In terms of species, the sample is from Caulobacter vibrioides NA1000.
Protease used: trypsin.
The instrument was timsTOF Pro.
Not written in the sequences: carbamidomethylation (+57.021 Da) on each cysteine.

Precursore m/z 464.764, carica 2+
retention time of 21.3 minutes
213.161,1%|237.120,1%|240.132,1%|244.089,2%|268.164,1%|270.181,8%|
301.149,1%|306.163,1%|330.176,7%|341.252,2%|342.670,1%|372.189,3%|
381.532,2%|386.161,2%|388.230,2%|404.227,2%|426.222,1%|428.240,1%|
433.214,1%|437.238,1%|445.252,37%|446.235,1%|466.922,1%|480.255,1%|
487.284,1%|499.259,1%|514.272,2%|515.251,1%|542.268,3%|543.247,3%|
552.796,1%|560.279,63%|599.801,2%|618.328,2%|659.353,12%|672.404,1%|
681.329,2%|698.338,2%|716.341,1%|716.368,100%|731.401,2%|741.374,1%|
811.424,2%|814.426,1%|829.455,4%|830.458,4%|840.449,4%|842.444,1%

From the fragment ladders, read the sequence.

The uncharged mass of the precursor at m/z 464.764 (2+) is 927.513 Da.

Reading from the C-terminal end, the y series starts at water plus a proton (19.018):
y(n) 388.230: +369.212 = residues not identified by this step
y(n) 445.252: +57.022 = G
y(n) 560.279: +115.027 = perhaps D
y(n) 659.353: +99.074 = V
y(n) 716.368: +57.015 = G
y(n) 829.455: +113.087 = L/I
From the last y ion to the intact peptide (MH+): 99.07 = V

b ions in order from the N-terminus, measured from a proton (1.007):
b2 213.161: +212.154 = a mass that would fit L/I + V
b3 270.181: +57.020 = G

Combined: VLGV[115.027]G[369.212]. These steps give only the mass of each gap. L stands for leucine or isoleucine, which have the same mass.

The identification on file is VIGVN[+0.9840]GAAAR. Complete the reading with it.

115.027 Da is N[+0.9840], whose residues add up to 115.027.
369.212 Da is AAAR, whose residues add up to 369.212.
Whole peptide: calculated 927.514 Da, measured 927.513.

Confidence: very high
Fragment annotation: y4+ 388.230 | y5+ +G 445.252 | y6+ +N[+0.9840] 560.279 | y7+ +V 659.353 | y7++ 330.176 | y8+ +G 716.368 | y9+ +I 829.455 | b2+ +VI 213.161 | b3+ +G 270.181 | y6-NH3+ 543.247 | y9+ isotope 830.458